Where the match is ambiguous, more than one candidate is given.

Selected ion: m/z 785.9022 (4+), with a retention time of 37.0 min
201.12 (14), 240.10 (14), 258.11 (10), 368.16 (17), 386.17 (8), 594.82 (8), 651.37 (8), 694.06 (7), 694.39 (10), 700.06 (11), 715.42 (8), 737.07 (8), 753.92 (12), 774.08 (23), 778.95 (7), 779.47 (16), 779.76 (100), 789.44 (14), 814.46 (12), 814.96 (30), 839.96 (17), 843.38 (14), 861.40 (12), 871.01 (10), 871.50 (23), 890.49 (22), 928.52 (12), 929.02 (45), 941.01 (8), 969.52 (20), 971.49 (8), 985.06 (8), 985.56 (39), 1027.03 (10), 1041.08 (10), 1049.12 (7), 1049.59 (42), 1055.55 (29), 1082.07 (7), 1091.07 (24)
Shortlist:
- EVSSKTNDVAGDGTTTATVLAESIYREGLR [90%]
Mods: none
Chemical formula: C131H218N38O51
Theoretical neutral mass: 3139.5633 Da
Precursor error: +5.2 ppm
Bond coverage: 11 of 29
Protein: Chaperonin GroEL (groEL, B2UKV8)
Protein's organism: Akkermansia muciniphila
Labelled peaks:
a2 201.12
y12-H2O^2 694.39
y13^2 753.92
y14^2 789.44
y15^2 839.96
b8-H2O 843.38
b8 861.40
y16^2 890.49
y17^2 941.01
y18^2 969.52
y28^3 971.49
y19^2 1027.03
y20^2 1055.55
y21^2 1091.07

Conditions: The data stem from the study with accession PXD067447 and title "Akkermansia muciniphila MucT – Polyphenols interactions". Material from Akkermansia muciniphila ATCC BAA-835 was analysed. The sample: strain: MucT (ATCC BAA-835); material: cells; medium: basal medium; treatment: vehicle control; time: 21 h. The protein sample was treated with trypsin for digestion. Recorded with HCD fragmentation (instrument: Orbitrap Exploris 480).